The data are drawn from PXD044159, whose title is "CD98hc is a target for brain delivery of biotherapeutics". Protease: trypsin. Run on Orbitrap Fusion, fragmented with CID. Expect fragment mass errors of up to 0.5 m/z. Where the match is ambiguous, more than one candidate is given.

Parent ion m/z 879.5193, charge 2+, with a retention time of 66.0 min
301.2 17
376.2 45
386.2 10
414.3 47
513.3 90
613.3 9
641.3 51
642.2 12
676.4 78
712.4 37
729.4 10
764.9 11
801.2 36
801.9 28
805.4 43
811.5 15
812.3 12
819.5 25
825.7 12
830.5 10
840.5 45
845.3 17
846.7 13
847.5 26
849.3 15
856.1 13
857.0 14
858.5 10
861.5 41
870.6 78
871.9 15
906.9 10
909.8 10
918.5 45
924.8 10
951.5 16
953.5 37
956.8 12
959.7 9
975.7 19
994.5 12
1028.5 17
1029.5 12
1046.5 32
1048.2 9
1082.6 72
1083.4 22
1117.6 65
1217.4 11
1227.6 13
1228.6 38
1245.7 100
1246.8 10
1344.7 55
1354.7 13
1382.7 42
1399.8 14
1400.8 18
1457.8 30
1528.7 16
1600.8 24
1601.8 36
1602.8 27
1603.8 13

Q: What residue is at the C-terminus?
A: Lysine, symbol K.

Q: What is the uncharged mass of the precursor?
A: The expression (m/z − 1.00728) × 2 evaluates to 1757.024 Da.

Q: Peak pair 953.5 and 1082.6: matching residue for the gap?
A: Gap 129.1: glutamate (E), residue mass 129.0.

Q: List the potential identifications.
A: (+229.16)-ALVQAQLEYHK(+229.16)
Match confidence: 0.99

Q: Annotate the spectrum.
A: 301.2 is b1, 376.2 is y1, 386.2 is a2, 414.3 is b2, 513.3 is y2 or b3, 613.3 is a4, 641.3 is b4, 642.2 is b4 M+1, 676.4 is y3, 712.4 is b5, 729.4 is y10++, 805.4 is y4, 840.5 is b6, 870.6 is prec-H2O++, 918.5 is y5, 953.5 is b7, 1028.5 is y6-H2O, 1029.5 is y6-H2O M+1, 1046.5 is y6, 1082.6 is b8, 1083.4 is b8 M+1, 1117.6 is y7, 1227.6 is b9-H2O or y8-H2O, 1228.6 is b9-NH3 or y8-NH3, 1245.7 is y8, 1246.8 is y8 M+1, 1344.7 is y9, 1382.7 is b10, 1457.8 is y10

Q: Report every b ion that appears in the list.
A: b1, b2, b4, b5, b6, b7, b8 and b10.

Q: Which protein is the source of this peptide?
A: Endophilin-A1 (SH3GL2, Q99962), residues 217 to 227.

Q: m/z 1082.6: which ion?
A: The peak at m/z 1082.6 belongs to b8, i.e. the first 8 residues (ALVQAQLE), charge 1+.